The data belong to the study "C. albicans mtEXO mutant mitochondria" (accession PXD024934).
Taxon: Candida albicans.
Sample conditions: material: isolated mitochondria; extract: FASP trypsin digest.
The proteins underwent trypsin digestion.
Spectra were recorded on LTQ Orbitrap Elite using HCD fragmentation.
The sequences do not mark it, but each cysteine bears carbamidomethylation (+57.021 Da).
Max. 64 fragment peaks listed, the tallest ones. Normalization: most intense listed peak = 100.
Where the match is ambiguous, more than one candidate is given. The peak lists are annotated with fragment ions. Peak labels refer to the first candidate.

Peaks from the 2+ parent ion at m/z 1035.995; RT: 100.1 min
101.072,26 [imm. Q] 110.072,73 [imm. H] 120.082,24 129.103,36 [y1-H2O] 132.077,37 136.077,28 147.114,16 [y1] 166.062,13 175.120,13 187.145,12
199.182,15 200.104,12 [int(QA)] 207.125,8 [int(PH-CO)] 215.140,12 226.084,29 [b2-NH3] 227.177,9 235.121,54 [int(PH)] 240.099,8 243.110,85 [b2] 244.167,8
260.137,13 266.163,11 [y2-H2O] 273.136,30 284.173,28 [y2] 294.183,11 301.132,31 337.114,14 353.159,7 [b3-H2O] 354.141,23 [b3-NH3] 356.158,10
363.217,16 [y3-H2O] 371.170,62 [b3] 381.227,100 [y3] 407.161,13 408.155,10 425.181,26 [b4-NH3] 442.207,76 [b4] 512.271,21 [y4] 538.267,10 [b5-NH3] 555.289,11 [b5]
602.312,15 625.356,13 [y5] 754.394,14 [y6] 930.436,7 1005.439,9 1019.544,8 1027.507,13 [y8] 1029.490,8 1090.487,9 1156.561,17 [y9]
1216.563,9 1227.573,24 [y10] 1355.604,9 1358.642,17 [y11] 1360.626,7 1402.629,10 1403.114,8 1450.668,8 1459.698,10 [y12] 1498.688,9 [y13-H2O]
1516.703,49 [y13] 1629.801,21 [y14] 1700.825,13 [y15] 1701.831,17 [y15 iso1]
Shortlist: {"NQQALGTMAECIELMPHK": "99%"}
Elemental formula: C86H143N25O28S3
Matched intensity: 70%
Backbone bonds with an ion: 15 of 17
Protein's organism: Candida albicans
Measured neutral mass: 2069.975 Da